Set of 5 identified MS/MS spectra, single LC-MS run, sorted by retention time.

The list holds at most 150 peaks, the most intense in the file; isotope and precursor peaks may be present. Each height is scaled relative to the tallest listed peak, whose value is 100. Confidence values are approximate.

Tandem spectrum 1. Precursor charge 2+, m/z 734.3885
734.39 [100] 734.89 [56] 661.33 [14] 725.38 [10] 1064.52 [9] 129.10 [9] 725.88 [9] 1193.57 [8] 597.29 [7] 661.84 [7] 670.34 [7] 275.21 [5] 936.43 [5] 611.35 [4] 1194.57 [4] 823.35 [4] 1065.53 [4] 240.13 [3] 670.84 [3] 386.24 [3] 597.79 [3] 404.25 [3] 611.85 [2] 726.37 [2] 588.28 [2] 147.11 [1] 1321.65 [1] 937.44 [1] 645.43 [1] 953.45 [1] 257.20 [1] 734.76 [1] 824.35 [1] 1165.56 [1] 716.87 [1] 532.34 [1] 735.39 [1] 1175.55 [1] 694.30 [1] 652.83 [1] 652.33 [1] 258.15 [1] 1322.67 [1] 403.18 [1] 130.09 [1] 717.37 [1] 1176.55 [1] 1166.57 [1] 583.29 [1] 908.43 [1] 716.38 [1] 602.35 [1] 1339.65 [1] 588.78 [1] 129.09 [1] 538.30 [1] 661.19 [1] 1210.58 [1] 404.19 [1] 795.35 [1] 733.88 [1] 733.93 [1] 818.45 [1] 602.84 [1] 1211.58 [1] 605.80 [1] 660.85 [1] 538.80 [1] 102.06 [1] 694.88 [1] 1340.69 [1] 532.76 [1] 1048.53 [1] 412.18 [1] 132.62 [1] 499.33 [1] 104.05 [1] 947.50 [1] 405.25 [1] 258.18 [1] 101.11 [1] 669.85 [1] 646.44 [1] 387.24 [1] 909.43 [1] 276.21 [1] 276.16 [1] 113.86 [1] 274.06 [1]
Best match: MDRYQELKEKK
Probability: 99%
Peak identities:
| m/z | ion |
|---|---|
| 101.11 | imm(K) |
| 102.06 | imm(E) |
| 104.05 | imm(M) |
| 129.10 | y1-H2O |
| 130.09 | y1-NH3 |
| 147.11 | y1 |
| 240.13 | int KE-H2O |
| 257.20 | y2-H2O |
| 258.15 | int KE |
| 258.18 | y2-NH3 |
| 275.21 | y2 |
| 276.21 | y2 iso1 |
| 386.24 | y3-H2O |
| 387.24 | y3-H2O iso1 |
| 403.18 | b3 |
| 404.25 | y3 |
| 405.25 | y3 iso1 |
| 499.33 | int LKEK |
| 532.34 | y4 |
| 532.76 | b8(2+) |
| 588.28 | b9-H2O(2+) |
| 588.78 | b9-H2O(2+) iso1 |
| 597.29 | b9(2+) |
| 597.79 | b9(2+) iso1 |
| 602.35 | y9-H2O(2+) |
| 602.84 | y9-H2O(2+) iso1 |
| 611.35 | y9(2+) |
| 611.85 | y9(2+) iso1 |
| 645.43 | y5 |
| 652.33 | b10-H2O(2+) |
| 652.83 | b10-NH3(2+) |
| 661.33 | b10(2+) |
| 661.84 | b10(2+) iso1 |
| 694.30 | b5 |
| 725.38 | precursor-H2O(2+) |
| 725.88 | precursor-H2O(2+) iso1 |
| 734.39 | precursor(2+) |
| 734.89 | precursor(2+) iso1 |
| 735.39 | precursor(2+) iso2 |
| 795.35 | a6 |
| 823.35 | b6 |
| 824.35 | b6 iso1 |
| 908.43 | a7 |
| 909.43 | a7 iso1 |
| 936.43 | b7 |
| 937.44 | b7 iso1 |
| 1064.52 | b8 |
| 1065.53 | b8 iso1 |
| 1165.56 | a9 |
| 1166.57 | a9 iso1 |
| 1175.55 | b9-H2O |
| 1193.57 | b9 |
| 1194.57 | b9 iso1 |
| 1321.65 | b10 |

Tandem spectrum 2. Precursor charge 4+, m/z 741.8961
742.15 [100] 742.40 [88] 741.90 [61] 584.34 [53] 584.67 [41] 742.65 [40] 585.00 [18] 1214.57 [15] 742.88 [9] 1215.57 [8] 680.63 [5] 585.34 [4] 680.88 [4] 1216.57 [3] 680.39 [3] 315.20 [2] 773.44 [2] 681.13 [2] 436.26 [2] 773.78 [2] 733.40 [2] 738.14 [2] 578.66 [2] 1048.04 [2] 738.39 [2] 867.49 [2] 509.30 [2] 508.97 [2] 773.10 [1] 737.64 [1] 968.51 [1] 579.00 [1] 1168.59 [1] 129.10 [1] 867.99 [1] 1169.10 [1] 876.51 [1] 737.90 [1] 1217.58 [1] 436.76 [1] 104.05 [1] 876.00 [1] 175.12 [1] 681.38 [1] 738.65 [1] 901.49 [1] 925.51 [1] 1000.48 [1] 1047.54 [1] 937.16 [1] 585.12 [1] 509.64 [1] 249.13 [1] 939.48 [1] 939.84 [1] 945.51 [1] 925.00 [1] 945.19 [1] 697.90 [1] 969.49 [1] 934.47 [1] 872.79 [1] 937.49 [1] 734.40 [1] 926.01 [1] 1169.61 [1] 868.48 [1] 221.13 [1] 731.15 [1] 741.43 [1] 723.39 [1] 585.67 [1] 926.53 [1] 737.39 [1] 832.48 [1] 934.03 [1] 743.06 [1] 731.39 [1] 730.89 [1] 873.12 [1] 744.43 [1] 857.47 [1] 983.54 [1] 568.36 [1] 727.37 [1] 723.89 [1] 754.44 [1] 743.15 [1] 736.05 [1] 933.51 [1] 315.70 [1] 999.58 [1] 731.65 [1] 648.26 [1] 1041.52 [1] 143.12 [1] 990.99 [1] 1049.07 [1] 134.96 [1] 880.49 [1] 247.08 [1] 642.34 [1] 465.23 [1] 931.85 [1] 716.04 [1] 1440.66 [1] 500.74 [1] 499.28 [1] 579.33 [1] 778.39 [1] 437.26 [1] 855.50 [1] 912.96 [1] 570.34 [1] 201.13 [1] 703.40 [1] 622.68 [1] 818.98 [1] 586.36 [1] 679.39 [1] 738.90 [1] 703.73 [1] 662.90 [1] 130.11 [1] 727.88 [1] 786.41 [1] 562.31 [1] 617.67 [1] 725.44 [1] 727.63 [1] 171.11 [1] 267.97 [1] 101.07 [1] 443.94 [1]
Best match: MDMNRPLAAVDPEIARAIELELGRQR
Probability: 90%
Peak identities:
| m/z | ion |
|---|---|
| 101.07 | imm(Q) |
| 104.05 | imm(M) |
| 143.12 | int AV-CO |
| 171.11 | int AV |
| 175.12 | y1 |
| 247.08 | b2 |
| 315.20 | y5(2+) |
| 315.70 | y5(2+) iso1 |
| 436.26 | y7(2+) |
| 436.76 | y7(2+) iso1 |
| 437.26 | y7(2+) iso2 |
| 465.23 | b8(2+) |
| 499.28 | y4-NH3 |
| 500.74 | b9(2+) |
| 508.97 | y13(3+) |
| 584.34 | y15(3+) |
| 584.67 | y15(3+) iso1 |
| 585.00 | y15(3+) iso2 |
| 585.34 | y15(3+) iso3 |
| 622.68 | y16(3+) |
| 648.26 | b5 |
| 679.39 | y18(3+) |
| 697.90 | y12-NH3(2+) |
| 737.39 | precursor-H2O(4+) |
| 737.64 | precursor-NH3(4+) |
| 737.90 | precursor-NH3(4+) iso1 |
| 741.90 | precursor(4+) |
| 742.15 | precursor(4+) iso1 |
| 742.40 | precursor(4+) iso2 |
| 742.65 | precursor(4+) iso3 |
| 754.44 | y13-NH3(2+) |
| 773.10 | y21(3+) |
| 773.44 | y21(3+) iso1 |
| 773.78 | y21(3+) iso2 |
| 867.49 | y15-NH3(2+) |
| 867.99 | y15-NH3(2+) iso1 |
| 876.00 | y15(2+) |
| 876.51 | y15(2+) iso1 |
| 925.00 | y16-NH3(2+) |
| 925.51 | y16-NH3(2+) iso1 |
| 926.01 | y16-NH3(2+) iso2 |
| 933.51 | y16(2+) |
| 945.19 | y25(3+) |
| 945.51 | y25(3+) iso1 |
| 983.54 | y8-NH3 |
| 1000.48 | b9 |
| 1047.54 | b19(2+) |
| 1048.04 | b19(2+) iso1 |
| 1168.59 | b21(2+) |
| 1169.10 | b21(2+) iso1 |
| 1169.61 | b21(2+) iso2 |
| 1214.57 | b11 |
| 1215.57 | b11 iso1 |
| 1216.57 | b11 iso2 |
| 1217.58 | b11 iso3 |
| 1440.66 | b13 |

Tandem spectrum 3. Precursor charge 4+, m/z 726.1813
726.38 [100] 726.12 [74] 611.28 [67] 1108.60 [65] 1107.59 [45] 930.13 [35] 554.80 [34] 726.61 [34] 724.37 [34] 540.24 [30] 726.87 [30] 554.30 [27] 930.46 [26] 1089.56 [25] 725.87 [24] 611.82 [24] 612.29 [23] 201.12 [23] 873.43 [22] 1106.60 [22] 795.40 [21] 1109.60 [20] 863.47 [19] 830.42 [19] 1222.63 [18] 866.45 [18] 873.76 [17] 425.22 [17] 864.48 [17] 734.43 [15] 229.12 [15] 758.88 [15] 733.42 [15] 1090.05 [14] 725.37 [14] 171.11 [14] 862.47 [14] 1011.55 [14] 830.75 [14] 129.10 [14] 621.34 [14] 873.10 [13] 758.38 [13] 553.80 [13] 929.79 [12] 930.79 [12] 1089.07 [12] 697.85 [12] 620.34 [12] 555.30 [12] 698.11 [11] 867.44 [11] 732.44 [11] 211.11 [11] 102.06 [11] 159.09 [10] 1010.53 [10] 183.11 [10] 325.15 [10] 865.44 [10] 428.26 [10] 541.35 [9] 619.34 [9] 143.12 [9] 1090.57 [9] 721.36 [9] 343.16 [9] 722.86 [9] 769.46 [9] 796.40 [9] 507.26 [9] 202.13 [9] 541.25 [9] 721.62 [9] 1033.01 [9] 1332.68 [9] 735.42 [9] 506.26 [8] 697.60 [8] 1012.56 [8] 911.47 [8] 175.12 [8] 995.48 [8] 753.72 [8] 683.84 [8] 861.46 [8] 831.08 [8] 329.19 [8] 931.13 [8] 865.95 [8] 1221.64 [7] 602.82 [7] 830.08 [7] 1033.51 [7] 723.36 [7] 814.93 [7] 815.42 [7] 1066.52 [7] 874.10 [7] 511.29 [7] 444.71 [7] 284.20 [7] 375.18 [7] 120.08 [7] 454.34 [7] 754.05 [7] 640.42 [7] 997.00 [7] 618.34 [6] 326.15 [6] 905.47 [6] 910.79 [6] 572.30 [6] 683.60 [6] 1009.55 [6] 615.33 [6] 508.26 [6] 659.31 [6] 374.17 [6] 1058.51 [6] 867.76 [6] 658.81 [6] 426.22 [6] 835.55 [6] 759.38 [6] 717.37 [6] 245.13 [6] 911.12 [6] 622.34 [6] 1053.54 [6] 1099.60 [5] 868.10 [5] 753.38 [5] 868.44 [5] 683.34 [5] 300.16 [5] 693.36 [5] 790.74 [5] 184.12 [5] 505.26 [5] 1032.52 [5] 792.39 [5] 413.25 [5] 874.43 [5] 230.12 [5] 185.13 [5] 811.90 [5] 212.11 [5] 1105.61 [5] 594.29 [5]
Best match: KVIIPGGVAVLSGKLQELSGWEVLVGPR
Probability: 90%
Peak identities:
| m/z | ion |
|---|---|
| 102.06 | imm(E) |
| 159.09 | imm(W) |
| 175.12 | y1 |
| 329.19 | y3 |
| 428.26 | y4 |
| 454.34 | b4 |
| 541.35 | y5 |
| 640.42 | y6 |
| 769.46 | y7 |
| 835.55 | b9 |
| 1099.60 | y10 |

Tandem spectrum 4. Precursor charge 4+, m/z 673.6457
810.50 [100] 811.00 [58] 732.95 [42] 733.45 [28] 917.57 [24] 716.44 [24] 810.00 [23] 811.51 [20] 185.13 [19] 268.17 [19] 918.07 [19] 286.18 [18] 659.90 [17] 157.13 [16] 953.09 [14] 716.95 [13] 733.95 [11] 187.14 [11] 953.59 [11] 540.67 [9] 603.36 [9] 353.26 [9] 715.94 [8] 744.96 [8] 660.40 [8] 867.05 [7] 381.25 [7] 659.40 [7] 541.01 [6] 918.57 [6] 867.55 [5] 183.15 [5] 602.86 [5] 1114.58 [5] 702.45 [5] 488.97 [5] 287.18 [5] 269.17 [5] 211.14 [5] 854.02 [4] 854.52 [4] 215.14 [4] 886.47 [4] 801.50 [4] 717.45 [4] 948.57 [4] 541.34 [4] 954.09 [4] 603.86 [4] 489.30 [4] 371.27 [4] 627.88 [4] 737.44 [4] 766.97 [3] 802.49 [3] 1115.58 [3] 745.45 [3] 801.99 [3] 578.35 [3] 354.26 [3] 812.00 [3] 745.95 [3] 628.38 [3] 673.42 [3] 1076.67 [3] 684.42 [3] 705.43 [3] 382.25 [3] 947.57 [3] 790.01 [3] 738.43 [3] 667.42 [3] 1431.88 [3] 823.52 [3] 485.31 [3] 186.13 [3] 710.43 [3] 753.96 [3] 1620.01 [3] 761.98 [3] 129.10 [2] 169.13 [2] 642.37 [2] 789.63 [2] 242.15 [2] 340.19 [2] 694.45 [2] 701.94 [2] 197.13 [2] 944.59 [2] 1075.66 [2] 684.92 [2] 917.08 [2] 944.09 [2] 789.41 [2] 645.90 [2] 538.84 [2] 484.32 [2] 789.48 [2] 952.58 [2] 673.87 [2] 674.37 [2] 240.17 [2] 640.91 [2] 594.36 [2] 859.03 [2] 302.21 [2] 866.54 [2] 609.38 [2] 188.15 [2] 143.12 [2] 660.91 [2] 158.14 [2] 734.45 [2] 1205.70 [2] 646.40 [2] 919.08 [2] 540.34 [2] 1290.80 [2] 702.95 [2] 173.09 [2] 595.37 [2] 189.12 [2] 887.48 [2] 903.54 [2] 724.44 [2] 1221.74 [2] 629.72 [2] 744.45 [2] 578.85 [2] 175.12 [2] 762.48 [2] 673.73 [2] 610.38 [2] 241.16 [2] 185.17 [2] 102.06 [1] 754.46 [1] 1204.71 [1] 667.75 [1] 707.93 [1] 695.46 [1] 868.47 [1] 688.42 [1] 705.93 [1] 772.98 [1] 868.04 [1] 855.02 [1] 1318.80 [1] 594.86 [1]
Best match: EGVKVFPEVEIPLVGEVRELALLR
Probability: 90%
Peak identities:
| m/z | ion |
|---|---|
| 102.06 | a1 |
| 175.12 | y1 |
| 485.31 | y8(2+) |
| 488.97 | y13(3+) |
| 489.30 | y13(3+) iso1 |
| 578.35 | y10(2+) |
| 578.85 | y10(2+) iso1 |
| 627.88 | y11(2+) |
| 628.38 | y11(2+) iso1 |
| 642.37 | b6-H2O |
| 684.42 | y12(2+) |
| 684.92 | y12(2+) iso1 |
| 724.44 | y13-NH3(2+) |
| 732.95 | y13(2+) |
| 733.45 | y13(2+) iso1 |
| 733.95 | y13(2+) iso2 |
| 734.45 | y13(2+) iso3 |
| 789.48 | y14(2+) |
| 854.02 | y15(2+) |
| 854.52 | y15(2+) iso1 |
| 855.02 | y15(2+) iso2 |
| 868.47 | b8-H2O |
| 886.47 | b8 |
| 887.48 | b8 iso1 |
| 903.54 | y16(2+) |
| 1114.58 | b10 |
| 1115.58 | b10 iso1 |

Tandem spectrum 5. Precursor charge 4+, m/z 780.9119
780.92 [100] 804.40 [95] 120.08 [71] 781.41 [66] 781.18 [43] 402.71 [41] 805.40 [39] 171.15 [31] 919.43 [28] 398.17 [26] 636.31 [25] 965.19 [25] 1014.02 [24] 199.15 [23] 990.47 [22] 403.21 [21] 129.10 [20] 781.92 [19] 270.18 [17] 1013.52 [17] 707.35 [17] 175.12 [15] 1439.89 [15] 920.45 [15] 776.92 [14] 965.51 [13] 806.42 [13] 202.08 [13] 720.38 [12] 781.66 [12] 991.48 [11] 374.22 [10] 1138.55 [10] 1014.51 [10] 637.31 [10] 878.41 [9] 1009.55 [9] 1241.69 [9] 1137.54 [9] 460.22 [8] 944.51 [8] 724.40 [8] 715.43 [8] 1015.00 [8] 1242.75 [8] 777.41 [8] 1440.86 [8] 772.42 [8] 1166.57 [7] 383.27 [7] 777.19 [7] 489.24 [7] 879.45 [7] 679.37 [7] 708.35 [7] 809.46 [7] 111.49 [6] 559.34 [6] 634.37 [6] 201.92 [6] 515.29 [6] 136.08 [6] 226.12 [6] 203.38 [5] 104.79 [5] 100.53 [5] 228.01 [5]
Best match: VVALGFQLAEGKLIGPQDFFADPAFDQAR
Probability: 90%
Peak identities:
| m/z | ion |
|---|---|
| 120.08 | imm(F) |
| 171.15 | a2 |
| 175.12 | y1 |
| 199.15 | b2 |
| 226.12 | int PQ |
| 270.18 | b3 |
| 374.22 | y3 |
| 383.27 | b4 |
| 398.17 | int GPQD |
| 402.71 | y7(2+) |
| 403.21 | y7(2+) iso1 |
| 460.22 | y8(2+) |
| 489.24 | y4 |
| 636.31 | y5 |
| 637.31 | y5 iso1 |
| 707.35 | y6 |
| 708.35 | y6 iso1 |
| 715.43 | b7 |
| 804.40 | y7 |
| 805.40 | y7 iso1 |
| 919.43 | y8 |
| 920.45 | y8 iso1 |
| 990.47 | y9 |
| 991.48 | y9 iso1 |
| 1137.54 | y10 |
| 1138.55 | y21-NH3(2+) |
| 1439.89 | b14 |

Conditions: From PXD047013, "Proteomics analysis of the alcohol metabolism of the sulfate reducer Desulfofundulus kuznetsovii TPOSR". Origin (species): Desulfofundulus sp. TPOSR. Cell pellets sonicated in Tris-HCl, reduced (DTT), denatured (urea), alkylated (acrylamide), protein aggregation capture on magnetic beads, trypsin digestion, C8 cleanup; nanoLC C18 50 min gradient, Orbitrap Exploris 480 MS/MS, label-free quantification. Protease: trypsin. Instrument: Orbitrap Exploris 480, HCD.